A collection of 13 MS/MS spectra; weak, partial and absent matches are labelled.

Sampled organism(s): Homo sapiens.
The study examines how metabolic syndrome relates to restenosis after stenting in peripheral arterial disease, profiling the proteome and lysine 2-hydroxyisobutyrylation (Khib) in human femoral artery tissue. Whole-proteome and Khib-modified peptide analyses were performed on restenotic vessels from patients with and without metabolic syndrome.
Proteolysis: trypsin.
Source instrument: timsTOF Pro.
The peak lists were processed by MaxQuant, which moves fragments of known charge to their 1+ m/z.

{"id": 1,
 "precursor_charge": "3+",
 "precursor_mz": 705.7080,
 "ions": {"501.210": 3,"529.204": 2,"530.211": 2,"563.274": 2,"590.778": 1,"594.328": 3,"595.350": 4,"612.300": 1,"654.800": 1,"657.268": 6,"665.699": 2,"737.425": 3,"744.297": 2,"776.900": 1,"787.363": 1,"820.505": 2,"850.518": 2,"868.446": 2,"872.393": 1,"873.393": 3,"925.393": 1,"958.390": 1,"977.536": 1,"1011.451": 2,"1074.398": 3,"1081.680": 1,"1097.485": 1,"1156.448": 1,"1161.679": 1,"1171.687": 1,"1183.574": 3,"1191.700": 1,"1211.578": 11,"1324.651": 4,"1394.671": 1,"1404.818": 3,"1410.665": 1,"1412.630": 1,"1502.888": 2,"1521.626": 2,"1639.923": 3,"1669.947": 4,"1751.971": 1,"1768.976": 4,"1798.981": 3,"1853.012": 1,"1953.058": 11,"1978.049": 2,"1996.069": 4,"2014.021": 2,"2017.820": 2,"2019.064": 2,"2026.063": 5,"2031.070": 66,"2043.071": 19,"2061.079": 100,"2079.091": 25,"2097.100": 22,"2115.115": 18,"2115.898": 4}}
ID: FDEHQSKPEILNLVK(hex)R
Confidence: 40%
Measured neutral mass: 2114.102 Da
Annotated peaks: 1853.012 y14, 529.204 b4, 657.268 b5, 744.297 b6, 872.393 b7, 1211.578 b10, 1324.651 b11, 501.210 a4, 1183.574 a10, 2115.115 p

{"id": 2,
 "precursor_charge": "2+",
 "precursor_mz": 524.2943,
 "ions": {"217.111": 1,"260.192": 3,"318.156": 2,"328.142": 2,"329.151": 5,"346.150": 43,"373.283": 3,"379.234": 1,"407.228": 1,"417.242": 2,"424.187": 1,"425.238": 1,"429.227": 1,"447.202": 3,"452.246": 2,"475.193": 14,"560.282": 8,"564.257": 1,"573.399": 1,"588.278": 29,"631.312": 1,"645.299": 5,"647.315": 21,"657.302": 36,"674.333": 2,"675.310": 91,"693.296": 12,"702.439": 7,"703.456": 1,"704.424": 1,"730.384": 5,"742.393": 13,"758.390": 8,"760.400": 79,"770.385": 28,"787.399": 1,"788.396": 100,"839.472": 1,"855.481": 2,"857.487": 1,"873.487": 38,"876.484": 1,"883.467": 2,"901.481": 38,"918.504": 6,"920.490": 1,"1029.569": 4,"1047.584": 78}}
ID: HPE(-h2o)ELSLLK
Confidence: 80%
Measured neutral mass: 1046.574 Da
Annotated peaks: 260.192 y2, 373.283 y3, 573.399 y5, 702.439 y6, 346.150 b3, 475.193 b4, 588.278 b5, 675.310 b6, 788.396 b7, 901.481 b8, 217.111 b2-H2O, 328.142 b3-H2O, 657.302 b6-H2O, 329.151 b6-H2O^2, 770.385 b7-H2O, 883.467 b8-H2O, 318.156 a3, 447.202 a4, 560.282 a5, 647.315 a6, 760.400 a7, 873.487 a8, 1047.584 p

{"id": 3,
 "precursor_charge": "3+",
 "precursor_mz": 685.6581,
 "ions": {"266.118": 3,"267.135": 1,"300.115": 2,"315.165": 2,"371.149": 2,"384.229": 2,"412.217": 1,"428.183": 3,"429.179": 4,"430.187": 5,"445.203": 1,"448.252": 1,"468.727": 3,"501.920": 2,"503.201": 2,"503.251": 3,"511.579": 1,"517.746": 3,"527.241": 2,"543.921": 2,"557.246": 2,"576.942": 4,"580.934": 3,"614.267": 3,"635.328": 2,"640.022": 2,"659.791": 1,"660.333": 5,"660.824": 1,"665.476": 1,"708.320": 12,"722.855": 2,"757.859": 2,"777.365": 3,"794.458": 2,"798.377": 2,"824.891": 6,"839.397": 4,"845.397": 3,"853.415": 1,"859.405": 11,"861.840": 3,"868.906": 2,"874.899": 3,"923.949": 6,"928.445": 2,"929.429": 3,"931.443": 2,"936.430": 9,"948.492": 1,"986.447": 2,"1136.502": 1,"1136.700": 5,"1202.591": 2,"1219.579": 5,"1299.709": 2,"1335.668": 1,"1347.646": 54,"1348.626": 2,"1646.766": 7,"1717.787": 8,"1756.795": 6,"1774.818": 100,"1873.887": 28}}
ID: HQGSELHFPSVQPSDAGVY
Confidence: 85%
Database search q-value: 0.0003
Source protein: Basement membrane-specific heparan sulfate proteoglycan core protein (HSPG2, P98160)
Measured neutral mass: 2053.952 Da
Peptide ends: one end was not made by the enzyme
Residues the ladder does not order: H1-F8, P9-V11, S14-D15
Annotated peaks: 708.320 y7, 936.430 b8, 468.727 b8^2, 1219.579 b11, 1347.646 b12, 722.855 b13^2, 1646.766 b15, 1717.787 b16, 859.405 b16^2, 1774.818 b17, 1873.887 b18, 757.859 b14-NH3^2, 1756.795 b17-H2O, 928.445 b18-H2O^2, 315.165 SVQ internal, 412.217 PSVQ internal

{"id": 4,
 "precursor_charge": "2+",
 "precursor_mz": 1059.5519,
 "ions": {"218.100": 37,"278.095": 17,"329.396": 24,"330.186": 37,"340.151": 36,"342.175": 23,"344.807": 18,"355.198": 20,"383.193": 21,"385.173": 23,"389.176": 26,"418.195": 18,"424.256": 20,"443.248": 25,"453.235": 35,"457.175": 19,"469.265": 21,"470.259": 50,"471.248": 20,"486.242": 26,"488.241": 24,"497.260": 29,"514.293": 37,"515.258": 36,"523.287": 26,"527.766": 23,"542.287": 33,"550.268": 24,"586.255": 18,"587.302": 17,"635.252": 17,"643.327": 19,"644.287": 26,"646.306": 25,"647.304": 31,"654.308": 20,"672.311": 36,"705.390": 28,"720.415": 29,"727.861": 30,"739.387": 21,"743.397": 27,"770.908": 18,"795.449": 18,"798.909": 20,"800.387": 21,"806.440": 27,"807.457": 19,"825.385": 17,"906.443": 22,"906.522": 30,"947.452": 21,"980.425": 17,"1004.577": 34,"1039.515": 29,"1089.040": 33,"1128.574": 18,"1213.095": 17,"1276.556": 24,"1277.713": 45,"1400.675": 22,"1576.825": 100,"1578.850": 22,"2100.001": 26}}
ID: EIN(deam)LAPDSSSVVVSGLMVATK
Confidence: 65%
Measured neutral mass: 2117.089 Da
Annotated peaks: 806.440 y8, 1004.577 y10, 1277.713 y13, 1576.825 y16, 471.248 b4, 542.287 b5, 340.151 b3-H2O, 453.235 b4-H2O, 443.248 a4

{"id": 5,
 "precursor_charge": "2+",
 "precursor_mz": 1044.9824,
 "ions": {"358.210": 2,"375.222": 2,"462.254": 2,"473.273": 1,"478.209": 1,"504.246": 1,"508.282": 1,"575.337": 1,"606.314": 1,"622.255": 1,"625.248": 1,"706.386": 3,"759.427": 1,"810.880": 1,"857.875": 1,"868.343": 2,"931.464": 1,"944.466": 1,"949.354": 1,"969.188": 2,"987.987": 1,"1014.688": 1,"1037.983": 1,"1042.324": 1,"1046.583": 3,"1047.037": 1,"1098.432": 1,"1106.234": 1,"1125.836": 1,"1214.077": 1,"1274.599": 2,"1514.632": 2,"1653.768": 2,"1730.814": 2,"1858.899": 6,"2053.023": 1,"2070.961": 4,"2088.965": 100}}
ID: DDKHEQDMVN(deam)GIMLSVEK
Confidence: 80%
Measured neutral mass: 2087.950 Da
Annotated peaks: 375.222 y3, 462.254 y4, 575.337 y5, 706.386 y6, 1730.814 y15, 1858.899 y16, 625.248 b5, 868.343 b7, 1098.432 b9, 1514.632 b13, 857.875 b15^2, 478.209 b4-H2O, 2088.965 p

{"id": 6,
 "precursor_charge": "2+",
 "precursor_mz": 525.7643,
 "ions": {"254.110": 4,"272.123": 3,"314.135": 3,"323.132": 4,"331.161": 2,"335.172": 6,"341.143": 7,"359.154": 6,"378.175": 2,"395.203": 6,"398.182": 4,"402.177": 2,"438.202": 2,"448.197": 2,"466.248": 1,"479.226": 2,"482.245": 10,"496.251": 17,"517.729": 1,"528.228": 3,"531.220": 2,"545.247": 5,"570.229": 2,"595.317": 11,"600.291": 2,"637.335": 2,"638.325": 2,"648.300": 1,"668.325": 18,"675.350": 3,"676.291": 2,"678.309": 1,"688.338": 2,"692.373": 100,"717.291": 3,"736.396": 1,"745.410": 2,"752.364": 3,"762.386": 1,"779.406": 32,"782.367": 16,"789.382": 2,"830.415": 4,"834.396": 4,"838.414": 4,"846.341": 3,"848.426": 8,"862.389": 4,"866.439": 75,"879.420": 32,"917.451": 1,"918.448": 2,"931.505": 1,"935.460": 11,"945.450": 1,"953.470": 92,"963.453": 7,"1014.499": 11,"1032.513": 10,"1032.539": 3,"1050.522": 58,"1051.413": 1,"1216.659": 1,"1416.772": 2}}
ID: PSSSPVTGYR
Confidence: 99%
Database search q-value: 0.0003
Source protein: Fibronectin (FN1, P02751)
Measured neutral mass: 1049.514 Da
Peptide ends: one end was not made by the enzyme
Residues the ladder does not order: G8-R10
Annotated peaks: 395.203 y3, 496.251 y4, 595.317 y5, 692.373 y6, 779.406 y7, 866.439 y8, 953.470 y9, 272.123 b3, 359.154 b4, 378.175 y3-NH3, 479.226 y4-NH3, 675.350 y6-NH3, 762.386 y7-NH3, 848.426 y8-H2O, 935.460 y9-H2O, 254.110 b3-H2O, 341.143 b4-H2O, 438.202 b5-H2O, 638.325 b7-H2O, 331.161 a4, 1050.522 p

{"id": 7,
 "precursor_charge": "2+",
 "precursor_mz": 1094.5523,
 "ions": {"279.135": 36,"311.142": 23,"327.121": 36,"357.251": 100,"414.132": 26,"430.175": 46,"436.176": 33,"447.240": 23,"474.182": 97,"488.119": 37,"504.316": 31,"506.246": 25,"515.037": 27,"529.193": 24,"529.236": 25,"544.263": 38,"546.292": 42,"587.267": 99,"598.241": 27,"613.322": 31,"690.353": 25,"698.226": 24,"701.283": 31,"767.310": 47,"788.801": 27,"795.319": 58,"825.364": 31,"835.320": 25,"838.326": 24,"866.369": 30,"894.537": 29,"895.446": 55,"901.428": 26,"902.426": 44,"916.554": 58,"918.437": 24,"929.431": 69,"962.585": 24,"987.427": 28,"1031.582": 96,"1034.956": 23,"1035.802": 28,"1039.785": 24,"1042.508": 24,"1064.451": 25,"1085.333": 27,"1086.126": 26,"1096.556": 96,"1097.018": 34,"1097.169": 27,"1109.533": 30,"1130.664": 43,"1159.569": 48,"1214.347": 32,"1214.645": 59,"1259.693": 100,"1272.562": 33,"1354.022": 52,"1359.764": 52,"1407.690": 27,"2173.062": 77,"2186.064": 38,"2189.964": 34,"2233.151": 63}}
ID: ADGTEINEVEVDPITTFPLK
Confidence: 90%
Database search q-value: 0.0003
Source protein: Collagen alpha-1(XIV) chain (COL14A1, Q05707)
Measured neutral mass: 2187.090 Da
Peptide ends: one end was not made by the enzyme
Residues the ladder does not order: A1-E5, N7-V9, P13-T16, P18-K20
Annotated peaks: 357.251 y3, 504.316 y4, 916.554 y8, 1031.582 y9, 1130.664 y10, 1259.693 y11, 474.182 b5, 587.267 b6, 929.431 b9, 1272.562 b12, 901.428 a9

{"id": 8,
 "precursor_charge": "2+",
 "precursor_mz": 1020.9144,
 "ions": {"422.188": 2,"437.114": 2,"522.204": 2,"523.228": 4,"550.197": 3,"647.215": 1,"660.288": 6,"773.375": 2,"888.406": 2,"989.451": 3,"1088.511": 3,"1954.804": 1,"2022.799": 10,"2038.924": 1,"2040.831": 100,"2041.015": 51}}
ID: C(cys)VDINEC(cam)VTDLHTC(cam)SR
Confidence: 40%
Measured neutral mass: 2039.814 Da
Annotated peaks: 422.188 y3, 523.228 y4, 660.288 y5, 773.375 y6, 888.406 y7, 989.451 y8, 1088.511 y9, 437.114 b3, 550.197 b4, 647.215 b5-NH3, 522.204 a4, 2040.831 p

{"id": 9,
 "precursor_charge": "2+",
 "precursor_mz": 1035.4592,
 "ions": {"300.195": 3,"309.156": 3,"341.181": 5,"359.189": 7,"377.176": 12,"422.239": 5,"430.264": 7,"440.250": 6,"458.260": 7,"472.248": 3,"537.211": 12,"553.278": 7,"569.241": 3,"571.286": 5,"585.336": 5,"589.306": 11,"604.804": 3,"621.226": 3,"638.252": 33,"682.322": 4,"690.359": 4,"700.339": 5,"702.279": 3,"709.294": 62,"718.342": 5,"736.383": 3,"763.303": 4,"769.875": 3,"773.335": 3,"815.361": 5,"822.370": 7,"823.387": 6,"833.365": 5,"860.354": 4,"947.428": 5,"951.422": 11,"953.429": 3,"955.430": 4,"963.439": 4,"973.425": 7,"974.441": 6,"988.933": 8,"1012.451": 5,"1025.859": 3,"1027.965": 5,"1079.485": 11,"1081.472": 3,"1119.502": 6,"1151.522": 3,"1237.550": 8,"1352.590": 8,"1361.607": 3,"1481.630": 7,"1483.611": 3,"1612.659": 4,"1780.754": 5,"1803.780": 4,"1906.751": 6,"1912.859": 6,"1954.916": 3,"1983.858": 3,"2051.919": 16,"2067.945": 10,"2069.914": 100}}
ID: GTLSVMEDSAQEIATC(cam)N(deam)SR
Confidence: 95%
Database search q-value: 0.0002
Source protein: Basal cell adhesion molecule (BCAM, P50895)
Measured neutral mass: 2068.904 Da
Residues the ladder does not order: G1-S4, S9-A10, N17-R19
Annotated peaks: 377.176 y3, 537.211 y4, 638.252 y5, 709.294 y6, 822.370 y7, 951.422 y8, 1079.485 y9, 1237.550 y11, 1352.590 y12, 1481.630 y13, 1612.659 y14, 359.189 b4, 458.260 b5, 589.306 b6, 718.342 b7, 833.365 b8, 1119.502 b11, 1361.607 b13, 621.226 y5-NH3, 1780.754 y16-H2O, 947.428 y17-H2O^2, 341.181 b4-H2O, 440.250 b5-H2O, 571.286 b6-H2O, 700.339 b7-H2O, 815.361 b8-H2O, 973.425 b10-H2O, 430.264 a5, 2069.914 p, 300.195 LSV internal

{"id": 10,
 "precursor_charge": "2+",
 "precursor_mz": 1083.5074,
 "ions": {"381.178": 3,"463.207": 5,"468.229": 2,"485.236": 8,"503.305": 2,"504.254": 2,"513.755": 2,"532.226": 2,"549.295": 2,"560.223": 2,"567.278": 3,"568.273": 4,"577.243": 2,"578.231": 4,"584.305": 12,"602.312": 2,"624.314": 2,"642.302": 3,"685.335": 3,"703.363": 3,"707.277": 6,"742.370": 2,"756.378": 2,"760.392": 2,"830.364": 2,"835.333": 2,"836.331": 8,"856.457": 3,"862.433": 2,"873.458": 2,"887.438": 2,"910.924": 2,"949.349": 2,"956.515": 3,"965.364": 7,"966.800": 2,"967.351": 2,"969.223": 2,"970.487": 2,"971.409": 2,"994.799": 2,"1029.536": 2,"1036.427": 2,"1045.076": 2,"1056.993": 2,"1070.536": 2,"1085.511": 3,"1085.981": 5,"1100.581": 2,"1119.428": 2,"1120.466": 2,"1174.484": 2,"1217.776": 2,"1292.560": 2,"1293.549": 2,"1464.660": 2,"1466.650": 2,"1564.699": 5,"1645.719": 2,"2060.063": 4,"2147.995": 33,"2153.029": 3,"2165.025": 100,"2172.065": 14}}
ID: QLSSSVTGLTNIEEEN(deam)C(cam)QR
Confidence: 95%
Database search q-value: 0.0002
Source protein: Ras GTPase-activating-like protein IQGAP1 (IQGAP1, P46940)
Measured neutral mass: 2165.000 Da
Residues the ladder does not order: Q1-V6, T10-I12, C17-R19
Annotated peaks: 463.207 y3, 578.231 y4, 707.277 y5, 836.331 y6, 965.364 y7, 1293.549 y10, 1564.699 y13, 602.312 b6, 703.363 b7, 760.392 b8, 873.458 b9, 560.223 y4-H2O, 1174.484 y9-H2O, 1645.719 y14-H2O, 485.236 b5-H2O, 584.305 b6-H2O, 742.370 b8-H2O, 856.457 b9-NH3, 956.515 b10-H2O, 1070.536 b11-H2O

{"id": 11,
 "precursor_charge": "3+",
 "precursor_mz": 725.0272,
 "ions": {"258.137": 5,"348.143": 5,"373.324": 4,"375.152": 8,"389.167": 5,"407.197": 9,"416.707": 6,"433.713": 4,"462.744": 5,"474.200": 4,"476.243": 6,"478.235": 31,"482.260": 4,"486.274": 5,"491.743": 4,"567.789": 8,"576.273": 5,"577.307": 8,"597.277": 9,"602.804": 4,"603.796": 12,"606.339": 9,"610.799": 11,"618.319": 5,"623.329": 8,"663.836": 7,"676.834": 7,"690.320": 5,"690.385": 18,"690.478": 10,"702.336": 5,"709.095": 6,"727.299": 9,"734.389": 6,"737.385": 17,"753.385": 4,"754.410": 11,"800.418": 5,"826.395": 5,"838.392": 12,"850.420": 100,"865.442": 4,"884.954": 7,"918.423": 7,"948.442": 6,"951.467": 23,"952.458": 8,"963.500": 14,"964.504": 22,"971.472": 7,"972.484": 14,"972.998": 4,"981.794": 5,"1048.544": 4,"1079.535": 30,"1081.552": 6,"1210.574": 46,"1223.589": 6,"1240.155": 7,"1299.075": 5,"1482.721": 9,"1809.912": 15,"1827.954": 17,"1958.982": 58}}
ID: DVMQNHLLQMLC(cam)LVAMEK
Confidence: 99%
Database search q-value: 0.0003
Source protein: Glucose-6-phosphate 1-dehydrogenase (G6PD, P11413)
Measured neutral mass: 2172.060 Da
Residues the ladder does not order: D1-V2, N5-L7, M16-K18
Annotated peaks: 407.197 y3, 478.235 y4, 577.307 y5, 690.385 y6, 850.420 y7, 963.500 y8, 482.260 y8^2, 1827.954 y15, 1958.982 y16, 474.200 b4, 838.392 b7, 951.467 b8, 476.243 b8^2, 1079.535 b9, 1210.574 b10, 416.707 y7-H2O^2, 602.804 y10-H2O^2, 1809.912 y15-H2O, 971.472 y16-NH3^2, 597.277 b10-NH3^2, 486.274 LLQM internal

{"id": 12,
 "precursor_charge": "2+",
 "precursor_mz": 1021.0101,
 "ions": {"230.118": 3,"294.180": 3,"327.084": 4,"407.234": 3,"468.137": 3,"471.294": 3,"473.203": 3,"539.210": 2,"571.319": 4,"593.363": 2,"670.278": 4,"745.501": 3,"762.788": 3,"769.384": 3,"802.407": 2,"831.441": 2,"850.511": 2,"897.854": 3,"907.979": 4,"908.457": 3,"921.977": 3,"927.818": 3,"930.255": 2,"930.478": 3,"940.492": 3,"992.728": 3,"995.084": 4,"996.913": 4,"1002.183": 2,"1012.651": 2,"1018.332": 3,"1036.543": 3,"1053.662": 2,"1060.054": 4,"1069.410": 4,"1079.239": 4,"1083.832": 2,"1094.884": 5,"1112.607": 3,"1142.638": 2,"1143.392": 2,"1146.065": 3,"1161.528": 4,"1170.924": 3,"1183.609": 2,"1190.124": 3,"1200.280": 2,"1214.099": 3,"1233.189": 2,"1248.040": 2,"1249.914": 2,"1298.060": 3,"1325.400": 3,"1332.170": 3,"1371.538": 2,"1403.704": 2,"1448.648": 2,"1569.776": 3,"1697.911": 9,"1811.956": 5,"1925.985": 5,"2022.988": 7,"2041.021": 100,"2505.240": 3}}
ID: DNN(deam)GTALLEFDKELSVFK
Confidence: 35%
Measured neutral mass: 2040.006 Da
Annotated peaks: 294.180 y2, 593.363 y5, 850.511 y7, 1112.607 y9, 1811.956 y16, 1925.985 y17, 1448.648 b13, 670.278 b7-NH3, 2041.021 p

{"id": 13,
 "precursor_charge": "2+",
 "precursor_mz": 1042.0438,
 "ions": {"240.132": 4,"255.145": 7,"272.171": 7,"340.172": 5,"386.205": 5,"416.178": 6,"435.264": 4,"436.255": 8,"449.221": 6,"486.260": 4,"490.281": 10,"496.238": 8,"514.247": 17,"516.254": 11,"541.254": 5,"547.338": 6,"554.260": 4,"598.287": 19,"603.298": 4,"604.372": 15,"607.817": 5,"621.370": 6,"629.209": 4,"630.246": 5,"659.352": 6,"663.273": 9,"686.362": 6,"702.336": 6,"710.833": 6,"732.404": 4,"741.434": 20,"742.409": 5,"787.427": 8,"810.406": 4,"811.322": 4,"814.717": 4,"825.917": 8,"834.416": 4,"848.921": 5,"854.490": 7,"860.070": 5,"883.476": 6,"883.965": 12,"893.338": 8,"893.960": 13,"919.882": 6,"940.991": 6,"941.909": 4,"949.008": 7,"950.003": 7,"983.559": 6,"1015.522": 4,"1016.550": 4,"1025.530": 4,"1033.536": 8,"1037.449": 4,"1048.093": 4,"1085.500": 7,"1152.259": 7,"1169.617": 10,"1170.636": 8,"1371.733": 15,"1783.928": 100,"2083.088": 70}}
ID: WLPDSLTTWEIHGLSLSK
Confidence: 90%
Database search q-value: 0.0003
Measured neutral mass: 2082.073 Da
Peptide ends: one end was not made by the enzyme
Residues the ladder does not order: P3-L6, E10-I11, L14-K18
Annotated peaks: 547.338 y5, 604.372 y6, 741.434 y7, 983.559 y9, 1169.617 y10, 1371.733 y12, 686.362 y12^2, 1783.928 y16, 949.008 y17^2, 883.476 y16-H2O^2, 883.965 y16-NH3^2, 272.171 a2, 1033.536 p-NH3^2, 2083.088 p